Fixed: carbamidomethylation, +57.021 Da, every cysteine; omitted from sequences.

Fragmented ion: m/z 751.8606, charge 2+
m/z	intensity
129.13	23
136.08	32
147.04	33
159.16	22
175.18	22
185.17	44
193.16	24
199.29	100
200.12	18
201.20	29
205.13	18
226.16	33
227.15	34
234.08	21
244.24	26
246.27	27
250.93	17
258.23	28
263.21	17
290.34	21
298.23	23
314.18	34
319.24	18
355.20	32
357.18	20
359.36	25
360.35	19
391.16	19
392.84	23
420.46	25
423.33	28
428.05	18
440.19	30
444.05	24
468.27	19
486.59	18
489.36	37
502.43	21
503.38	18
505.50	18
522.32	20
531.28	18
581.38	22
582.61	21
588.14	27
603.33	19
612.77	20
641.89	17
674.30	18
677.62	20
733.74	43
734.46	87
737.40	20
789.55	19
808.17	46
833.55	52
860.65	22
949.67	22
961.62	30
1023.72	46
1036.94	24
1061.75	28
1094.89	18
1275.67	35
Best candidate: GYSTATDVADYLAR
Match confidence: 90%
PTMs: none | Calculated monoisotopic mass: 1501.7049 Da | Mass error: +1.2 ppm | Matched intensity: 17% | Bonds covered: 7 of 13 | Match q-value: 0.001 | Protein's organism: Deinococcus radiodurans | Observed mass: 1501.707 Da
Annotation:
129.13	23	unknown
136.08	32	imm(Y)
147.04	33	unknown
159.16	22	unknown
175.18	22	y1
185.17	44	unknown
193.16	24	a2
199.29	100	unknown
200.12	18	unknown
201.20	29	unknown
205.13	18	unknown
226.16	33	unknown
227.15	34	unknown
234.08	21	unknown
244.24	26	unknown
246.27	27	y2
250.93	17	unknown
258.23	28	unknown
263.21	17	unknown
290.34	21	b3-H2O
298.23	23	unknown
314.18	34	unknown
319.24	18	unknown
355.20	32	unknown
357.18	20	unknown
359.36	25	y3
360.35	19	unknown
391.16	19	b4-H2O
392.84	23	unknown
420.46	25	unknown
423.33	28	unknown
428.05	18	unknown
440.19	30	unknown
444.05	24	unknown
468.27	19	unknown
486.59	18	unknown
489.36	37	unknown
502.43	21	unknown
503.38	18	unknown
505.50	18	unknown
522.32	20	y4
531.28	18	unknown
581.38	22	b6
582.61	21	unknown
588.14	27	unknown
603.33	19	unknown
612.77	20	unknown
641.89	17	y12++
674.30	18	unknown
677.62	20	unknown
733.74	43	unknown
734.46	87	unknown
737.40	20	unknown
789.55	19	y7-H2O
808.17	46	unknown
833.55	52	unknown
860.65	22	unknown
949.67	22	unknown
961.62	30	unknown
1023.72	46	y9
1036.94	24	unknown
1061.75	28	unknown
1094.89	18	unknown
1275.67	35	unknown

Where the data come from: Proteins were digested with trypsin. How were the ions fragmented? By HCD. The fragment scans are low resolution (about ±0.5 m/z).